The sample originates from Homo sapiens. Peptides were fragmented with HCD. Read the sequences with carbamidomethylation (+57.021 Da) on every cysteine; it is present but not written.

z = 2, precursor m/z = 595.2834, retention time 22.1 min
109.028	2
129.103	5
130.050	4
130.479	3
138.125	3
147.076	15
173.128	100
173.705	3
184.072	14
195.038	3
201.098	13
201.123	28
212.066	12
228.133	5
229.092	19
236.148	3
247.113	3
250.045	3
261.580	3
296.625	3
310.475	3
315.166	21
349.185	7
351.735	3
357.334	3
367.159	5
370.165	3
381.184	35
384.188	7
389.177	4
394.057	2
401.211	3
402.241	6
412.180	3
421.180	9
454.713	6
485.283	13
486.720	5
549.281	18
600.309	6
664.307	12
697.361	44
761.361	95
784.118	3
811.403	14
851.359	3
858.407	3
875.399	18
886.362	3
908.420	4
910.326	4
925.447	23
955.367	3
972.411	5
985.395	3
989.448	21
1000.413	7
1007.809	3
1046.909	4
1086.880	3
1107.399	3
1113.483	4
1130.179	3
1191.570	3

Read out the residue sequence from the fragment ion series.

A neutral mass of 1188.552 Da follows from the precursor at m/z 595.2834 with charge 2+.

The y ladder begins at 19.018 (water plus a proton) and is read from the C-terminus:
y1 147.076: +128.058 = Q
y3 402.241: +255.165 = a gap consistent with R + V
y4 549.281: +147.040 = M(+15.99)
y5 664.307: +115.026 = D
y6 761.361: +97.054 = P
y7 875.399: +114.038 = N
y8 989.448: +114.049 = N
MH+ exceeds the last y ion by 200.11, corresponding to a gap consistent with L/I + S, or T + V

b ladder from the N-terminus, baseline proton = 1.007:
b2 201.123: +200.116 = a gap consistent with L/I + S, or T + V
b3 315.166: +114.043 = N

Together the steps give [gap 200.116]NNPDM(+15.99)[gap 255.165]Q, with each open stretch written as its mass.

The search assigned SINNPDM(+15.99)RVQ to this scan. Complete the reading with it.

Gap 200.116 -> SI (200.116)
Gap 255.165 -> RV (255.170)
Total: 1188.556 Da calculated, 1188.552 Da from the precursor.

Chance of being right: 99%
Fragment ions:
a2 173.128
y6 761.361
y6-CH4SO 697.361
y6 2+ 381.184
b2 201.123
y8-CH4SO 925.447
y8 989.448
b3 315.166
internal NN 229.092
y7 875.399
y4 549.281
y1 147.076
y7-CH4SO 811.403
internal NN-CO 201.098
y4-CH4SO 485.283
y5 664.307
y6-CH4SO 2+ 349.185
y5-CH4SO 600.309
y3 402.241
y8-NH3 972.411
y2-H2O 228.133
y1-NH3 130.050
b4-NH3 412.180